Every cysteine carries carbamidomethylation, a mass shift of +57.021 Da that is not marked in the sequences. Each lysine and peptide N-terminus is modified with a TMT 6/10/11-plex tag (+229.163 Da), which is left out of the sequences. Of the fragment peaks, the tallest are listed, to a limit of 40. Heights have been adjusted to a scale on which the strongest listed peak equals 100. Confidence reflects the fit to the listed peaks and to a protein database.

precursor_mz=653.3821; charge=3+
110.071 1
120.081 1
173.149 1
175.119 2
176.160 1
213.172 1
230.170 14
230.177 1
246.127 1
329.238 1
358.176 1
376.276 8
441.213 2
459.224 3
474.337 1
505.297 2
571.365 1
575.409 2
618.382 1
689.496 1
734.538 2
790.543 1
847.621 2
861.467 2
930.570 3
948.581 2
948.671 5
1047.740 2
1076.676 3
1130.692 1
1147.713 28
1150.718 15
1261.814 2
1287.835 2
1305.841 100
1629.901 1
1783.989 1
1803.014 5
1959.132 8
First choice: VLELENELQKER (fairly high, 90%)
PTMs: only the fixed ones; Calculated monoisotopic mass: 1957.1250 Da; Matched intensity: 8%; Backbone bonds with an ion: 3 of 11; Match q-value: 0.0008; Taxon: Homo sapiens
Peak assignments: 175.119 y(1) | 230.170 cleaved tag | 329.238 b(1) | 571.365 b(3) | 1629.901 y(11)

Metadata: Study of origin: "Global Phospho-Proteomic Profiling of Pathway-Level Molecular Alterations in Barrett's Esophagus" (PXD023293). The sample was obtained from Homo sapiens. The sample: material: esophageal biopsy; multiplexed: Barrett's esophagus, paired adjacent normal and non-Barrett's control biopsies. Digestion enzyme: trypsin. Analysis was carried out on Q Exactive HF-X. Fragment m/z values are singly charged equivalents where a charge could be assigned, and as recorded otherwise.